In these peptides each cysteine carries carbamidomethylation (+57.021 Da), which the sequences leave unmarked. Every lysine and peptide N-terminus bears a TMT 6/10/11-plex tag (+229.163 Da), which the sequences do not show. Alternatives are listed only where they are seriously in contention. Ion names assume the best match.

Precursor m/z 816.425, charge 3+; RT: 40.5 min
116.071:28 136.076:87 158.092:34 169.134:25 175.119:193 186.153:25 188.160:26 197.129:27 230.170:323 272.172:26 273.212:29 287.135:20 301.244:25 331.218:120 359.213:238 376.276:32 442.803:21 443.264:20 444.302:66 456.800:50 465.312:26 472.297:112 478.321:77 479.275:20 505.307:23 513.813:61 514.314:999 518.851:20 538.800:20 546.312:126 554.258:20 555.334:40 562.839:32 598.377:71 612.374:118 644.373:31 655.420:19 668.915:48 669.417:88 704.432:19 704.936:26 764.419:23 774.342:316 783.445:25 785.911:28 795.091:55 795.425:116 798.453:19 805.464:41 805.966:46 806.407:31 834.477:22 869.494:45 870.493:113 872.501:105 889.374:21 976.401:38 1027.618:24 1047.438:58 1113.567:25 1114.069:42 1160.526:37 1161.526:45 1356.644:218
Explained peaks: 136.076 imm(Y) | 158.092 y1-NH3 | 175.119 y1 | 230.170 whole tag | 287.135 y2-NH3 | 331.218 a1 | 359.213 b1 | 444.302 a2 | 472.297 b2 | 546.312 b5++ | 554.258 y4 | 555.334 b3-CH4SO | 644.373 b7++ | 669.417 int(KDPV) | 774.342 y6 | 795.091 parent-CH4SO+++ | 795.425 parent-CH4SO+++ M+1 | 889.374 y7 | 976.401 y8 | 1027.618 b5-CH4SO | 1047.438 y9 | 1160.526 y10 | 1161.526 y10 M+1 | 1356.644 y12
Putative peptide: ELM[Oxidation]KDPVIASDGYSYER [0.99]
Elemental formula: C102[13C]8H173N23[15N]2O35S
Monoisotopic mass: 2446.2456 Da
Matched intensity: 49%
Neutral mass: 2446.253 Da
Stretches of unproven order: M3-D5, P6-V7, G12-Y13, S14-E16

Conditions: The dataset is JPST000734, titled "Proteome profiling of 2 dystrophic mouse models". Sample from Mus musculus. Experimental condition: strain: C57BL/6 background; material: tibialis anterior muscle; health: mixed: healthy and Duchenne muscular dystrophy models; time: 16 weeks of age; multiplexed genotypes: wild type, mdx, mdx52 (3 mice each); fraction: IEF fraction 32. Enzymatic digestion was performed using trypsin. For these measurements the instrument was Q Exactive and fragmentation was done by HCD.